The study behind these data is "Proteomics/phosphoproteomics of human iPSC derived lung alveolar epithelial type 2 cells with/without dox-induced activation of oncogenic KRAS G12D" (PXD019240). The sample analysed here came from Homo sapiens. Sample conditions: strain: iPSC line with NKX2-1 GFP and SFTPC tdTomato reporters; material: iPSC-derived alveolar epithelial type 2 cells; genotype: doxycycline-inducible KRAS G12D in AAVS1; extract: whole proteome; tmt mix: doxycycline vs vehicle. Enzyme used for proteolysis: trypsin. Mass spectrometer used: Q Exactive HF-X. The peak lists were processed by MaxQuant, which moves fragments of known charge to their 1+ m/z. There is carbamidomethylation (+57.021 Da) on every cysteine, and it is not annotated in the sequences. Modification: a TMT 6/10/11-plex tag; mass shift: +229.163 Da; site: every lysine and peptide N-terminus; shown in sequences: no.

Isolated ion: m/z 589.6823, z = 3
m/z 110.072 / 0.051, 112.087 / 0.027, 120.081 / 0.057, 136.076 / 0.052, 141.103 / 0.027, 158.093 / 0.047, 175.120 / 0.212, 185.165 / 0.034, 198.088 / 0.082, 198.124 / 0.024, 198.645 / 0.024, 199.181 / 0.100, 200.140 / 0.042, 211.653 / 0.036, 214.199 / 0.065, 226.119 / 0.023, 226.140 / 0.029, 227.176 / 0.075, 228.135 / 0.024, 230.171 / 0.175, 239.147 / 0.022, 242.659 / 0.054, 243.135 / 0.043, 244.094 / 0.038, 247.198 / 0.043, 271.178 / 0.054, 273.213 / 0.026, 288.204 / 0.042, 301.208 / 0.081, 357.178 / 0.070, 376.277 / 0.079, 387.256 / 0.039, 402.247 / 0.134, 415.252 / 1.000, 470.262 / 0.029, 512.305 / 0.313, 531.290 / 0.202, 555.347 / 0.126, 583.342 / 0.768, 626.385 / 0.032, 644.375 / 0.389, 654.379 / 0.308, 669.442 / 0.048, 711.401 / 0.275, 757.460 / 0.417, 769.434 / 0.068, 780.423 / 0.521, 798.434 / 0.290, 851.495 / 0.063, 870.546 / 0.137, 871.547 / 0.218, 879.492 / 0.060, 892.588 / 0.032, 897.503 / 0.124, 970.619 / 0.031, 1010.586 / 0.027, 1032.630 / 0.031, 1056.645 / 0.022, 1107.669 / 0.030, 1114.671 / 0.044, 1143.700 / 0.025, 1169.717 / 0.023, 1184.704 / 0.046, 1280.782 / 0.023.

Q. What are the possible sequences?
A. ANPAAGSVILLENLR
Estimated confidence: 0.99

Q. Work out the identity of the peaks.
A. 112.087: immonium R-17; 158.093: y1-17; 175.120: y1; 199.181: int. IL-28; 200.140: int. NL-28; 227.176: int. IL; 228.135: int. NL; 230.171: cleaved tag; 243.135: int. LE; 244.094: int. EN; 271.178: y2-17; 273.213: a1; 288.204: y2; 301.208: b1; 357.178: int. LEN; 387.256: a2; 402.247: y3; 415.252: b2; 470.262: int. LLEN; 512.305: b3; 531.290: y4; 555.347: a4; 583.342: b4; 626.385: a5; 644.375: y5; 654.379: b5; 711.401: b6; 757.460: y6; 780.423: b7-18; 798.434: b7; 870.546: y7; 879.492: b8-18; 897.503: b8; 1010.586: b9; 1056.645: y9; 1184.704: y11

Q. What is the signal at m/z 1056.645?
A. The signal at m/z 1056.645 is annotated y9: the last 9 residues (SVILLENLR), charge 1+.

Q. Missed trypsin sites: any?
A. It has none.

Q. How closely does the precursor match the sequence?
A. The calculated value is m/z 589.6824, and the resulting error is -0.1 ppm.